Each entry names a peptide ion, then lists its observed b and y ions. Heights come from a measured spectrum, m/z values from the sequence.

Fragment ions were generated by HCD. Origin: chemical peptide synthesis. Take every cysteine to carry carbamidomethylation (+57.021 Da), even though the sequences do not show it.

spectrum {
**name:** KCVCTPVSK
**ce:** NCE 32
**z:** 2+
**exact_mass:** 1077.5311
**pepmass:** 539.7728
147.113, 71 [y1]
234.145, 100 [y2]
289.133, 24 [b2]
388.201, 10 [b3]
430.266, 66 [y4]
466.720, 10 [b8++]
475.725, 15 [y8++]
649.280, 39 [b5]
691.344, 49 [y6]
790.413, 73 [y7]
845.401, 24 [b7]
932.433, 20 [b8]
950.443, 100 [y8]
}

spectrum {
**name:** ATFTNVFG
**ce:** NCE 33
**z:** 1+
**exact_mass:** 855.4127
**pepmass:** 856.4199
173.092, 29 [b2]
223.108, 26 [y2]
320.160, 31 [b3]
421.208, 46 [b4]
535.251, 43 [b5]
634.320, 100 [b6]
781.388, 13 [b7]
}

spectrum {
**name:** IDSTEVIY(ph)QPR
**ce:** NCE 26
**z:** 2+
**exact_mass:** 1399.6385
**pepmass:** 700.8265
175.119, 6 [y1]
229.118, 25 [b2]
272.172, 18 [y2]
316.150, 10 [b3]
378.676, 3 [y5++]
400.230, 12 [y3]
417.198, 11 [b4]
428.210, 4 [y6++]
492.731, 1 [y7++]
543.255, 3 [y8++]
546.241, 11 [b5]
586.771, 4 [y9++]
643.260, 67 [y4]
645.309, 17 [b6]
756.344, 100 [y5]
758.393, 4 [b7]
855.412, 87 [y6]
984.455, 30 [y7]
1085.503, 14 [y8]
1172.535, 22 [y9]
1287.562, 10 [y10]
}

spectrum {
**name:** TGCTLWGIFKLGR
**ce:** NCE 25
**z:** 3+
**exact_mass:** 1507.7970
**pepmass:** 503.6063
159.076, 32 [b2]
175.119, 1 [y1]
232.140, 4 [y2]
237.163, 1 [y4++]
310.698, 7 [y5++]
319.107, 16 [b3]
345.224, 8 [y3]
367.240, 2 [y6++]
395.750, 17 [y7++]
420.155, 3 [b4]
473.319, 7 [y4]
488.790, 43 [y8++]
533.239, 3 [b5]
545.332, 38 [y9++]
595.856, 100 [y10++]
620.388, 16 [y5]
667.850, 4 [b12++]
675.871, 93 [y11++]
704.382, 68 [y12++]
733.472, 3 [y6]
776.340, 2 [b7]
790.493, 17 [y7]
976.573, 11 [y8]
1089.657, 2 [y9]
}

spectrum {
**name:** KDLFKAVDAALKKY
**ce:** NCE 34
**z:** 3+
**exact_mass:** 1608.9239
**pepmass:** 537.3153
182.081, 60 [y1]
244.129, 30 [b2]
310.176, 100 [y2]
311.700, 10 [y5++]
347.218, 30 [y6++]
352.211, 15 [b6++]
357.213, 15 [b3]
401.745, 10 [b7++]
404.732, 10 [y7++]
438.271, 30 [y3]
454.266, 10 [y8++]
459.258, 20 [b8++]
504.282, 20 [b4]
551.355, 15 [y4]
553.832, 15 [y10++]
622.392, 15 [y5]
627.366, 20 [y11++]
632.377, 15 [b5]
650.885, 10 [b12++]
683.908, 10 [y12++]
693.429, 15 [y6]
703.414, 15 [b6]
741.422, 25 [y13++]
808.456, 25 [y7]
907.525, 10 [y8]
978.562, 10 [y9]
1059.583, 10 [b10]
1172.667, 10 [b11]
}

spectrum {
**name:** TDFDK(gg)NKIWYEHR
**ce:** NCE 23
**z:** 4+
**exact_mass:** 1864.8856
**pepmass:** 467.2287
156.593, 1 [y2++]
175.119, 2 [y1]
217.082, 23 [b2]
302.646, 2 [y4++]
312.178, 6 [y2]
364.150, 2 [b3]
395.685, 4 [y5++]
441.220, 8 [y3]
452.227, 4 [y6++]
482.230, 1 [b7++]
501.588, 11 [y10+++]
538.772, 2 [b8++]
550.611, 100 [y11+++]
573.296, 3 [y8++]
588.953, 30 [y12+++]
604.284, 13 [y4]
631.812, 1 [b9++]
694.365, 4 [y9++]
751.879, 8 [y10++]
790.363, 10 [y5]
}

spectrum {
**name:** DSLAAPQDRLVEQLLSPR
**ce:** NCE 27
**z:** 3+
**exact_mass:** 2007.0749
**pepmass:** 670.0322
175.119, 3 [y1]
203.066, 5 [b2]
272.172, 2 [y2]
316.150, 14 [b3]
359.204, 8 [y3]
387.187, 15 [b4]
458.225, 9 [b5]
472.288, 10 [y4]
585.372, 3 [y5]
605.867, 2 [y10++]
663.380, 1 [y11++]
712.362, 4 [b13++]
713.430, 4 [y6]
727.410, 1 [y12++]
768.904, 2 [b14++]
775.936, 100 [y13++]
811.455, 52 [y14++]
842.473, 6 [y7]
846.973, 66 [y15++]
903.515, 9 [y16++]
1067.548, 2 [b10]
1166.616, 1 [b11]
}

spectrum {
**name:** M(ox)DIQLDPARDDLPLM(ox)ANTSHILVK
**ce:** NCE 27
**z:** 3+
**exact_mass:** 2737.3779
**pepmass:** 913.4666
147.113, 21 [y1]
246.181, 16 [y2]
263.070, 42 [b2]
359.265, 21 [y3]
376.154, 80 [b3]
456.269, 3 [y8++]
472.349, 8 [y4]
491.788, 3 [y9++]
504.212, 33 [b4]
565.305, 17 [y10++]
609.408, 5 [y5]
617.296, 14 [b5]
643.788, 30 [b11++]
670.374, 100 [y12++]
696.440, 12 [y6]
700.330, 20 [b12++]
726.916, 9 [y13++]
732.323, 25 [b6]
748.856, 12 [b13++]
797.488, 9 [y7]
805.398, 7 [b14++]
878.916, 8 [b15++]
911.531, 24 [y8]
982.568, 38 [y9]
1004.038, 67 [y18++]
1061.552, 33 [y19++]
1118.094, 34 [y20++]
1129.603, 26 [y10]
1182.123, 26 [y21++]
1238.665, 5 [y22++]
1242.688, 7 [y11]
1247.109, 8 [b22++]
1286.568, 18 [b11]
1296.643, 13 [b23++]
1339.740, 22 [y12]
1399.652, 61 [b12]
}

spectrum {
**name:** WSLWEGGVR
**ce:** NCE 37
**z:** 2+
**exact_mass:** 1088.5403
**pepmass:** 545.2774
175.119, 26 [y1]
274.119, 21 [b2]
274.187, 2 [y2]
331.209, 5 [y3]
387.203, 3 [b3]
388.230, 85 [y4]
517.273, 77 [y5]
573.282, 2 [b4]
703.352, 100 [y6]
816.436, 73 [y7]
903.468, 84 [y8]
}

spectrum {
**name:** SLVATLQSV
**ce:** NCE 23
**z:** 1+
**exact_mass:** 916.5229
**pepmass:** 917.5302
201.123, 4 [b2]
300.192, 15 [b3]
333.177, 35 [y3]
371.229, 23 [b4]
446.261, 29 [y4]
472.277, 67 [b5]
547.309, 42 [y5]
585.361, 100 [b6]
618.346, 40 [y6]
713.419, 92 [b7]
717.414, 23 [y7]
800.451, 88 [b8]
}

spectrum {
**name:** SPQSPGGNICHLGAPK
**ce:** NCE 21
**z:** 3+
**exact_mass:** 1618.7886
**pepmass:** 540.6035
185.092, 15 [b2]
244.166, 7 [y2]
313.151, 7 [b3]
400.183, 26 [b4]
562.287, 7 [y11++]
610.814, 100 [y12++]
622.367, 4 [y6]
654.330, 70 [y13++]
688.822, 7 [b14++]
718.359, 30 [y14++]
725.321, 19 [b8]
782.398, 7 [y7]
}